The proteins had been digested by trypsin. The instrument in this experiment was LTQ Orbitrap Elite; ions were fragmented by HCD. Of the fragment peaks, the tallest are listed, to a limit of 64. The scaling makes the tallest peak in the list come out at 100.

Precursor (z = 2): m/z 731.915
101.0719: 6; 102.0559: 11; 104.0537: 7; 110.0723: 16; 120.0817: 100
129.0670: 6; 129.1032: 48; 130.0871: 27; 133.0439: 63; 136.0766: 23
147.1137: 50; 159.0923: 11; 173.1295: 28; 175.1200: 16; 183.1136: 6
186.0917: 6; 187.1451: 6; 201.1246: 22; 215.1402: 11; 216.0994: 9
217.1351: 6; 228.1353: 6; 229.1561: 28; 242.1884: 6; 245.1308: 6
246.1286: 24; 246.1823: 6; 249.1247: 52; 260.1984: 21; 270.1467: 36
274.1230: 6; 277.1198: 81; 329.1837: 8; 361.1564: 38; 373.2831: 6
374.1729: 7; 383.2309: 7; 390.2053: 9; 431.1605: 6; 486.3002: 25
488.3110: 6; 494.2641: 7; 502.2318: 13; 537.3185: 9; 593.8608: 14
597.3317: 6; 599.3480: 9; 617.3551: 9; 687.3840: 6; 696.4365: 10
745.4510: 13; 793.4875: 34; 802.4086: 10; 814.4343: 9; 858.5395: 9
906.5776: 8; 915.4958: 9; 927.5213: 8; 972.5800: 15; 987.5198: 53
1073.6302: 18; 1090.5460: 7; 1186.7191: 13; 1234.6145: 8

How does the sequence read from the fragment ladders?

The precursor, m/z 731.915 with charge state 2+, has neutral mass 1461.815 Da.

For the y series, read from the C-terminus and start from water plus a proton (19.018):
y1 147.1137: +128.0959 = K
y2 260.1984: +113.0847 = L/I
y3 373.2831: +113.0847 = L/I
y4 488.3110: +115.0279 = D
y5 617.3551: +129.0441 = E
y6 745.4510: +128.0959 = K
y7 858.5395: +113.0885 = L/I
y8 972.5800: +114.0405 = N
y9 1073.6302: +101.0502 = T
y10 1186.7191: +113.0889 = L/I
The last y ion falls 276.10 short of MH+, which corresponds to a mass that would fit E + F

b ladder as read from the N-terminus, with a proton (1.007) as the base:
b2 277.1198: +276.1125 = a mass that would fit E + F
b3 390.2053: +113.0855 = L/I
b(n) 1090.5460: +700.3407 = unidentified residues
The last b ion falls 354.27 short of MH+ minus water, which corresponds to unidentified residues

Result: {276.1125}LTNLKEDLLK, incomplete where a mass is shown. L is written for L/I.

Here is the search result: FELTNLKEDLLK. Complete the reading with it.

The gap of 276.1125 is FE, calculated 276.111.
The whole peptide comes to 1461.808 Da, against 1461.815 measured.

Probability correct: 99%
Annotated peaks: 102.0559 -> imm(E) | 120.0817 -> imm(F) | 129.1032 -> y1-H2O | 130.0871 -> y1-NH3 | 147.1137 -> y1 | 187.1451 -> LT-CO internal | 215.1402 -> LT internal | 216.0994 -> TN internal | 228.1353 -> NL internal | 242.1884 -> y2-H2O | 249.1247 -> a2 | 260.1984 -> y2 | 277.1198 -> b2 | 329.1837 -> LTN internal | 373.2831 -> y3 | 390.2053 -> b3 | 488.3110 -> y4 | 537.3185 -> y9²⁺ | 593.8608 -> y10²⁺ | 599.3480 -> y5-H2O | 617.3551 -> y5 | 745.4510 -> y6 | 858.5395 -> y7 | 972.5800 -> y8 | 1073.6302 -> y9 | 1090.5460 -> b9 | 1186.7191 -> y10